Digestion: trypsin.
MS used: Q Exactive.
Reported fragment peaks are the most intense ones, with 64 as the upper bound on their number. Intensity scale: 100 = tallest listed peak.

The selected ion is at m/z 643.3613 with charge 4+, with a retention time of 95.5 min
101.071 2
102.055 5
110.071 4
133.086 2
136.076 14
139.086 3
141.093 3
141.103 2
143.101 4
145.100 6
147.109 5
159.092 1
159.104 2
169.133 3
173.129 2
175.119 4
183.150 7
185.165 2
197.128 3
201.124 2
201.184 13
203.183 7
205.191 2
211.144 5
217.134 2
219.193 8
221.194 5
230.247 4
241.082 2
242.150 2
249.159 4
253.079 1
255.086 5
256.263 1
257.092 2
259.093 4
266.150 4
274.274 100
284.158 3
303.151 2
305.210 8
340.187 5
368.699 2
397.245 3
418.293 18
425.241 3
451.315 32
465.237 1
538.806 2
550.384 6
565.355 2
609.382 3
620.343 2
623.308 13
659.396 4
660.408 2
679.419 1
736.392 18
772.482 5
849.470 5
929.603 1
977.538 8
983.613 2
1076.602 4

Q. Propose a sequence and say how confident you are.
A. (itraq8)-C(cam)SALLQVIFSPLEEEVK(itraq8) - very strong

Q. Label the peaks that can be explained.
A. 451.315: y(1), 550.384: y(2), 679.419: y(3), 465.237: b(1), 623.308: b(3), 736.392: b(4), 849.470: b(5), 977.538: b(6), 1076.602: b(7), 340.187: internal PLE, 101.071: immonium Q, 102.055: immonium E, 305.210: intact tag

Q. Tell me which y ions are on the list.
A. y1, y2 and y3.